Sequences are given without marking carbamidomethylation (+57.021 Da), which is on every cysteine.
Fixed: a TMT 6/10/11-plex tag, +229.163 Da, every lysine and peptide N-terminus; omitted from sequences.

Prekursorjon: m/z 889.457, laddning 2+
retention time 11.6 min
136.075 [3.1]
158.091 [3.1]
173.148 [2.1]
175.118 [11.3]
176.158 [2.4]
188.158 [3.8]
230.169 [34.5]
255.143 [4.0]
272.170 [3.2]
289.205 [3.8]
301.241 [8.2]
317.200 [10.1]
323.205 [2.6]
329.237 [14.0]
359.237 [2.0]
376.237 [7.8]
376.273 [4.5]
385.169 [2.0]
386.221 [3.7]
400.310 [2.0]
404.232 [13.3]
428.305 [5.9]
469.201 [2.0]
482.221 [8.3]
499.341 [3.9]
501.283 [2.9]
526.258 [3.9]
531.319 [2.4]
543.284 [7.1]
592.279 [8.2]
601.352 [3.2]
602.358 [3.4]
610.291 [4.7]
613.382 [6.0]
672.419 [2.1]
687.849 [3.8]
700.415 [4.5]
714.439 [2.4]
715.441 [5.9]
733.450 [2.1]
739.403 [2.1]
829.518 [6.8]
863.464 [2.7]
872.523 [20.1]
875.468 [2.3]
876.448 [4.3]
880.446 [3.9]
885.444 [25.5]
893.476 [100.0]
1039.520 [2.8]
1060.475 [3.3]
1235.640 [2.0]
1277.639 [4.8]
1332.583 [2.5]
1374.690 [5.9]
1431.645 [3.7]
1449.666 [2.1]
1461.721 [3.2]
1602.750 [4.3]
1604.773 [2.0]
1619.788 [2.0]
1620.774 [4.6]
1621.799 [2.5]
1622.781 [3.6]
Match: SSPPATDPGPVPSSPR
Reliability: 99%
Formula: C74[13C]4H125N20[15N]O26; Observed mass: 1776.899 Da; Residues whose order the peaks leave open: P4-D7, P8-G9, P10-V11, P12-S14
Peak annotations: 158.091 y1-NH3+, 175.118 y1+, 230.169 whole tag, 255.143 y2-NH3+, 272.170 y2+, 289.205 a1+, 317.200 b1+, 376.237 a2+, 385.169 int PATD, 386.221 b2-H2O+, 404.232 b2+, 482.221 int PPATD, 501.283 b3+, 526.258 y5-NH3+, 543.284 y5+, 687.849 y14++, 739.403 y7+, 875.468 y9-H2O+, 876.448 y9-NH3+, 885.444 b7+, 893.476 y9+, 1039.520 b9+, 1235.640 b11+, 1277.639 y13+, 1374.690 y14+, 1461.721 y15+

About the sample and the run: They suggest casein labelled with tandem mass tags (TMT) and measured in four runs, possibly as a method or standard test. The proteins underwent trypsin digestion. Precursors were fragmented using HCD.